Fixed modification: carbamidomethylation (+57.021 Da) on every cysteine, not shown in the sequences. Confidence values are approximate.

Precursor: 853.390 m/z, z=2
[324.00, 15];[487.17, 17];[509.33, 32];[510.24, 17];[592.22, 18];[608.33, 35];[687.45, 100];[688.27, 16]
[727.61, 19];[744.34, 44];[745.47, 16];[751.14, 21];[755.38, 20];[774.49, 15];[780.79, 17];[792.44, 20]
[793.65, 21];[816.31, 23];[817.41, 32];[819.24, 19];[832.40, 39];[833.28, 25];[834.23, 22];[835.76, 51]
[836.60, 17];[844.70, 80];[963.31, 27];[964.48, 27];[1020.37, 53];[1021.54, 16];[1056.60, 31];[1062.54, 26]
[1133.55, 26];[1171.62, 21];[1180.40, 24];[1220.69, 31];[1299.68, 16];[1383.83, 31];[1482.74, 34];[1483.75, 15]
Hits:
1) YNEENTVTFVTM(ox)NK, probability 90%
Modified residues: oxidation on M12
Elemental formula: C73H112N18O27S
Monoisotopic mass: 1704.7665 Da
Intensity explained: 29%
Cleavages seen: 6 of 13
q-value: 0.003
Organism: Ceratopteris richardii
Identified fragments:
[324.00, 15] unassigned;[487.17, 17] unassigned;[509.33, 32] y4;[510.24, 17] unassigned;[592.22, 18] unassigned;[608.33, 35] y5;[687.45, 100] unassigned;[688.27, 16] unassigned
[727.61, 19] unassigned;[744.34, 44] unassigned;[745.47, 16] unassigned;[751.14, 21] b6;[755.38, 20] y6;[774.49, 15] unassigned;[780.79, 17] unassigned;[792.44, 20] unassigned
[793.65, 21] unassigned;[816.31, 23] unassigned;[817.41, 32] unassigned;[819.24, 19] unassigned;[832.40, 39] b7-H2O;[833.28, 25] b7-H2O isotope;[834.23, 22] unassigned;[835.76, 51] unassigned
[836.60, 17] unassigned;[844.70, 80] p-H2O^2;[963.31, 27] unassigned;[964.48, 27] unassigned;[1020.37, 53] unassigned;[1021.54, 16] unassigned;[1056.60, 31] y9;[1062.54, 26] unassigned
[1133.55, 26] unassigned;[1171.62, 21] unassigned;[1180.40, 24] b10-NH3;[1220.69, 31] unassigned;[1299.68, 16] y11;[1383.83, 31] unassigned;[1482.74, 34] unassigned;[1483.75, 15] unassigned

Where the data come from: Taxon: Ceratopteris richardii. Digestion of the proteins employed trypsin. Note that the instrument was Orbitrap Fusion. Low-resolution MS/MS; allow 0.5 m/z on fragment masses.